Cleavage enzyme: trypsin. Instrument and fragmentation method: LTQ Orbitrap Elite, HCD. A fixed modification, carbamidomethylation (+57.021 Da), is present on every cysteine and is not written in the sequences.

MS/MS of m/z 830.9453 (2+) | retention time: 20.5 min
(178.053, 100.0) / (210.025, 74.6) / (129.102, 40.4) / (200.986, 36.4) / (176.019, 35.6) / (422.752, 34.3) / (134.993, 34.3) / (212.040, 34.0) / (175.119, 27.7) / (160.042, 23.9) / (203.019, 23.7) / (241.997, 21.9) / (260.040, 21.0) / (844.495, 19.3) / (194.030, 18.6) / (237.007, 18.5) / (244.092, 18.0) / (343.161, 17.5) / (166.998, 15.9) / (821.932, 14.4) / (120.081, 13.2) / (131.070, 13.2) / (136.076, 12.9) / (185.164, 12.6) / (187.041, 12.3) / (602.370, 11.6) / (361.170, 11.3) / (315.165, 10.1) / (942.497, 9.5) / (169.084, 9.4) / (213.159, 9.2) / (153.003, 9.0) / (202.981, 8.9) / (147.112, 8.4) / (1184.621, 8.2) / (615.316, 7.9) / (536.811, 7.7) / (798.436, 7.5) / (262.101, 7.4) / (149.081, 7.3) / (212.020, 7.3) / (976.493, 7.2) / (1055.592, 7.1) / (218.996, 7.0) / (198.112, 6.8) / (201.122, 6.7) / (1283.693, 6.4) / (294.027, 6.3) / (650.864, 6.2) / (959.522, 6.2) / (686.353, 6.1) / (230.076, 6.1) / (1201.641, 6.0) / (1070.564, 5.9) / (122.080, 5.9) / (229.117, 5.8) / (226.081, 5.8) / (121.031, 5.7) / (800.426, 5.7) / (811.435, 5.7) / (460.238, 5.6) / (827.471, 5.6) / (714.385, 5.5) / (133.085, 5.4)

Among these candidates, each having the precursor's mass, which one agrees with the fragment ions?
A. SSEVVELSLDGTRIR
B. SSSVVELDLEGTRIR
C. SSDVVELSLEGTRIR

The answer is B, SSSVVELDLEGTRIR.

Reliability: confident, 99%
Annotation:
mz,ion
175.119,y1+
602.370,y5+
844.495,y7+
422.752,y7++
959.522,y8+
536.811,y9++
1201.641,y10+
650.864,y11++
262.101,b3+
361.170,b4+
460.238,b5+
714.385,y6-NH3+
827.471,y7-NH3+
942.497,y8-NH3+
1184.621,y10-NH3+
1283.693,y11-NH3+
244.092,b3-H2O+
343.161,b4-H2O+
821.932,precursor-H2O++